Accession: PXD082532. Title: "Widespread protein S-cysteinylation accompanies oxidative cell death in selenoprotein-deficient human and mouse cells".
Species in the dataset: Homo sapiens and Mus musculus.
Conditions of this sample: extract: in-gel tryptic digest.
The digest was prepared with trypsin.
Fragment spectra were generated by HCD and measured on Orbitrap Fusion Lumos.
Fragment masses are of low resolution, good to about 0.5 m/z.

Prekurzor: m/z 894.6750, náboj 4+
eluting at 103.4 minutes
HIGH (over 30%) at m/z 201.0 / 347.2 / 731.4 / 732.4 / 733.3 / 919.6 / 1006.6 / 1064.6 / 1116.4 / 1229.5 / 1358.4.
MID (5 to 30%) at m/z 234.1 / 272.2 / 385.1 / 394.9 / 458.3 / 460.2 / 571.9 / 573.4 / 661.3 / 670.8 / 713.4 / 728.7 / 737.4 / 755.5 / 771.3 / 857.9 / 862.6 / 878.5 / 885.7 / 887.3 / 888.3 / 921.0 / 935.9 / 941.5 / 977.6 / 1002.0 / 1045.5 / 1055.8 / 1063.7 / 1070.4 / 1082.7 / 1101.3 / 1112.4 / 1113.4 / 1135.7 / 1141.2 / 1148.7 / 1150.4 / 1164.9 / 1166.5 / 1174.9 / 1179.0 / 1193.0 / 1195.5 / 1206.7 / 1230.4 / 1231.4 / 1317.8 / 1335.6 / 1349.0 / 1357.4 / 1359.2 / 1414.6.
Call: KEAESC(nem)DC(nem)LQGFQLTHSLGGGTGSGMGTLLISK (70%) or KEAESC(nem)DC(nem)LQGFQLTHSLGGGTGSGMGTLLLSK (30%)
Observed mass: 3574.671 Da
Peak identities (top candidate): 234.1 (y2), 347.2 (y3), 458.3 (b4), 573.4 (y5), 713.4 (y7-H2O), 731.4 (y7), 732.4 (y7 isotope), 862.6 (y8), 878.5 (y19-H2O++), 887.3 (y19++), 888.3 (b7), 919.6 (y9), 1002.0 (b28+++), 1006.6 (y10), 1063.7 (y11), 1064.6 (b17++), 1116.4 (b8), 1206.7 (b21++), 1229.5 (b9), 1230.4 (b9 isotope), 1335.6 (y15 or y26-H2O++), 1357.4 (b10 or b25++), 1414.6 (b11)